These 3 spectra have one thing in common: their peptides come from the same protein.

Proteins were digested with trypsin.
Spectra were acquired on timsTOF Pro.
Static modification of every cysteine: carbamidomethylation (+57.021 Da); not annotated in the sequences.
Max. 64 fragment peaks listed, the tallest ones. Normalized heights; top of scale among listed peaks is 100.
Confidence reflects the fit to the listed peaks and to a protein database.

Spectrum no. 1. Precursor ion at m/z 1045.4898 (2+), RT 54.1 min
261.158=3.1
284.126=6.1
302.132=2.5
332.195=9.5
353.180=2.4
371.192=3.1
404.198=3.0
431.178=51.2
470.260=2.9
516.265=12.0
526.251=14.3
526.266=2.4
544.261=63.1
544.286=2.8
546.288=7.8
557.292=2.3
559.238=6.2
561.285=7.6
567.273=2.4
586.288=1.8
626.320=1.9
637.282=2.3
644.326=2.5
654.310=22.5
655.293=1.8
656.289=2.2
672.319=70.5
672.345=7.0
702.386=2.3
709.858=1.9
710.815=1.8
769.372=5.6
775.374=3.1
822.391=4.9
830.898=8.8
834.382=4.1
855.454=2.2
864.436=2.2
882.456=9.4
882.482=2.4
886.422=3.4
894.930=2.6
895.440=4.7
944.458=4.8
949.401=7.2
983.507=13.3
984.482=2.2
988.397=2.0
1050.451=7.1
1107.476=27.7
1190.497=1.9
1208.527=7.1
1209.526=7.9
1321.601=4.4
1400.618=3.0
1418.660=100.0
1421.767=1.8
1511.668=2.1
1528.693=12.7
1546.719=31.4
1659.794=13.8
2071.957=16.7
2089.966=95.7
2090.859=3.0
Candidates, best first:
- DSVEIQPLTGTDCQDVANK (99%)
What each peak is:
261.158=3.1 "y2+"
284.126=6.1 "b3-H2O+"
302.132=2.5 "b3+"
332.195=9.5 "y3+"
353.180=2.4 "int(EIQ-H2O)"
371.192=3.1 "int(EIQ)"
404.198=3.0 "none"
431.178=51.2 "b4+"
470.260=2.9 "int(VEIQ)"
516.265=12.0 "a5+"
526.251=14.3 "b5-H2O+"
526.266=2.4 "none"
544.261=63.1 "b5+"
544.286=2.8 "none"
546.288=7.8 "y5+"
557.292=2.3 "none"
559.238=6.2 "none"
561.285=7.6 "none"
567.273=2.4 "none"
586.288=1.8 "none"
626.320=1.9 "none"
637.282=2.3 "none"
644.326=2.5 "a6+"
654.310=22.5 "b6-H2O+"
655.293=1.8 "b6-NH3+"
656.289=2.2 "none"
672.319=70.5 "b6+"
672.345=7.0 "none"
702.386=2.3 "none"
709.858=1.9 "none"
710.815=1.8 "none"
769.372=5.6 "b7+"
775.374=3.1 "none"
822.391=4.9 "none"
830.898=8.8 "none"
834.382=4.1 "y7+"
855.454=2.2 "none"
864.436=2.2 "b8-H2O+"
882.456=9.4 "b8+"
882.482=2.4 "none"
886.422=3.4 "y16-NH3++"
894.930=2.6 "y16++"
895.440=4.7 "none"
944.458=4.8 "y17++"
949.401=7.2 "y8+"
983.507=13.3 "b9+"
984.482=2.2 "none"
988.397=2.0 "none"
1050.451=7.1 "y9+"
1107.476=27.7 "y10+"
1190.497=1.9 "y11-H2O+"
1208.527=7.1 "y11+"
1209.526=7.9 "y11+ 13C"
1321.601=4.4 "y12+"
1400.618=3.0 "none"
1418.660=100.0 "y13+"
1421.767=1.8 "none"
1511.668=2.1 "none"
1528.693=12.7 "y14-H2O+"
1546.719=31.4 "y14+"
1659.794=13.8 "y15+"
2071.957=16.7 "none"
2089.966=95.7 "precursor+"
2090.859=3.0 "none"

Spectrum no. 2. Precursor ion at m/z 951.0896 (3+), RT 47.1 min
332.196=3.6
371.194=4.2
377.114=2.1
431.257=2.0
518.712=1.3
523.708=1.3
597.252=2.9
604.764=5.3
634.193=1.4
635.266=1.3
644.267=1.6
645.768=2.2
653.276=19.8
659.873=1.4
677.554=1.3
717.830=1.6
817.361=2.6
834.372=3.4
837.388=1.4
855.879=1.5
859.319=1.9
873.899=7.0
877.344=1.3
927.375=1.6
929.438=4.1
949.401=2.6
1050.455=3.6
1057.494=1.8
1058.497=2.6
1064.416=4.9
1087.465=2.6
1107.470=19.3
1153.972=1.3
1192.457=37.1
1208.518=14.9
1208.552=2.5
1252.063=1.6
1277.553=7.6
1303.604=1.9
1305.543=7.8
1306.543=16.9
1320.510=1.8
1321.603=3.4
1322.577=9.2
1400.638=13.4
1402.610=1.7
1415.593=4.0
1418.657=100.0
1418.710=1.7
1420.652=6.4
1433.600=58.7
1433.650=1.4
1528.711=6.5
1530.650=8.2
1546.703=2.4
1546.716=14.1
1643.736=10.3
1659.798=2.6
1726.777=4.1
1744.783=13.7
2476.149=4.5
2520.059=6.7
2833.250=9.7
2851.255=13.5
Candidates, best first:
- CSEPCKDSVEIQPLTGTDCQDVANK (99%)
What each peak is:
332.196=3.6 "y3+"
371.194=4.2 "int(EIQ)"
377.114=2.1 "b3+"
431.257=2.0 "y4+"
518.712=1.3 "none"
523.708=1.3 "none"
597.252=2.9 "none"
604.764=5.3 "y11++"
634.193=1.4 "b5+"
635.266=1.3 "none"
644.267=1.6 "b11-H2O++"
645.768=2.2 "none"
653.276=19.8 "b11++"
659.873=1.4 "none"
677.554=1.3 "none"
717.830=1.6 "none"
817.361=2.6 "none"
834.372=3.4 "y7+"
837.388=1.4 "none"
855.879=1.5 "none"
859.319=1.9 "none"
873.899=7.0 "none"
877.344=1.3 "none"
927.375=1.6 "none"
929.438=4.1 "none"
949.401=2.6 "y8+"
1050.455=3.6 "y9+"
1057.494=1.8 "none"
1058.497=2.6 "none"
1064.416=4.9 "none"
1087.465=2.6 "none"
1107.470=19.3 "y10+"
1153.972=1.3 "none"
1192.457=37.1 "b10+"
1208.518=14.9 "y11+"
1208.552=2.5 "none"
1252.063=1.6 "none"
1277.553=7.6 "a11+"
1303.604=1.9 "y12-H2O+"
1305.543=7.8 "b11+"
1306.543=16.9 "none"
1320.510=1.8 "none"
1321.603=3.4 "y12+"
1322.577=9.2 "none"
1400.638=13.4 "y13-H2O+"
1402.610=1.7 "none"
1415.593=4.0 "b12-H2O+"
1418.657=100.0 "y13+"
1418.710=1.7 "none"
1420.652=6.4 "none"
1433.600=58.7 "b12+"
1433.650=1.4 "none"
1528.711=6.5 "y14-H2O+"
1530.650=8.2 "b13+"
1546.703=2.4 "none"
1546.716=14.1 "y14+"
1643.736=10.3 "b14+"
1659.798=2.6 "y15+"
1726.777=4.1 "b15-H2O+"
1744.783=13.7 "b15+"
2476.149=4.5 "none"
2520.059=6.7 "b22+"
2833.250=9.7 "none"
2851.255=13.5 "precursor+"

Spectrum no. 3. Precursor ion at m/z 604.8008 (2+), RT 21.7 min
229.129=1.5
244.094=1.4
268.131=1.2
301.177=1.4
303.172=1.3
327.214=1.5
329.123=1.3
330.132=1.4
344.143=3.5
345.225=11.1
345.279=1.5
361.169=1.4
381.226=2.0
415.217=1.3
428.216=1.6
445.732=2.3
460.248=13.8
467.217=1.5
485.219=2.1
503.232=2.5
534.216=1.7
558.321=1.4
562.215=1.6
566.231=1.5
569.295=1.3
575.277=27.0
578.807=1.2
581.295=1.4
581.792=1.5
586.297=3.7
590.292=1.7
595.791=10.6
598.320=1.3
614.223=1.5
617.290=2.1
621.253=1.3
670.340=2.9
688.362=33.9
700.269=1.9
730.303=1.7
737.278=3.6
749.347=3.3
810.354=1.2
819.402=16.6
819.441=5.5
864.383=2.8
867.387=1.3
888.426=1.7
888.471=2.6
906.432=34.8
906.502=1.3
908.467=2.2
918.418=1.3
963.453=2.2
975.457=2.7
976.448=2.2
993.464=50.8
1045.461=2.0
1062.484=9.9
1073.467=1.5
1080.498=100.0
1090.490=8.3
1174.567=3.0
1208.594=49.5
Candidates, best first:
- KSSSMLDDVAR (99%)
What each peak is:
229.129=1.5 "y2-NH3+"
244.094=1.4 "none"
268.131=1.2 "none"
301.177=1.4 "none"
303.172=1.3 "none"
327.214=1.5 "y3-H2O+"
329.123=1.3 "none"
330.132=1.4 "none"
344.143=3.5 "int(LDD)"
345.225=11.1 "y3+"
345.279=1.5 "none"
361.169=1.4 "none"
381.226=2.0 "none"
415.217=1.3 "none"
428.216=1.6 "none"
445.732=2.3 "none"
460.248=13.8 "y4+"
467.217=1.5 "none"
485.219=2.1 "none"
503.232=2.5 "b5-H2O+"
534.216=1.7 "none"
558.321=1.4 "none"
562.215=1.6 "none"
566.231=1.5 "none"
569.295=1.3 "none"
575.277=27.0 "y5+"
578.807=1.2 "none"
581.295=1.4 "none"
581.792=1.5 "none"
586.297=3.7 "none"
590.292=1.7 "none"
595.791=10.6 "precursor-H2O++"
598.320=1.3 "none"
614.223=1.5 "none"
617.290=2.1 "b6-NH3+"
621.253=1.3 "none"
670.340=2.9 "none"
688.362=33.9 "y6+"
700.269=1.9 "none"
730.303=1.7 "none"
737.278=3.6 "none"
749.347=3.3 "b7+"
810.354=1.2 "none"
819.402=16.6 "y7+"
819.441=5.5 "none"
864.383=2.8 "b8+"
867.387=1.3 "none"
888.426=1.7 "y8-H2O+"
888.471=2.6 "none"
906.432=34.8 "y8+"
906.502=1.3 "none"
908.467=2.2 "none"
918.418=1.3 "none"
963.453=2.2 "b9+"
975.457=2.7 "y9-H2O+"
976.448=2.2 "y9-NH3+"
993.464=50.8 "y9+"
1045.461=2.0 "none"
1062.484=9.9 "y10-H2O+"
1073.467=1.5 "none"
1080.498=100.0 "y10+"
1090.490=8.3 "none"
1174.567=3.0 "none"
1208.594=49.5 "precursor+"

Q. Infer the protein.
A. Fibrinogen gamma chain (fgg, A0A8D0CT84, Sander lucioperca).

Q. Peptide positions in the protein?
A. KSSSMLDDVAR (106-116), CSEPCKDSVEIQPLTGTDCQDVANK (156-180), DSVEIQPLTGTDCQDVANK (162-180).

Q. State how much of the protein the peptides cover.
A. Coverage = 36/430 residues = 8%.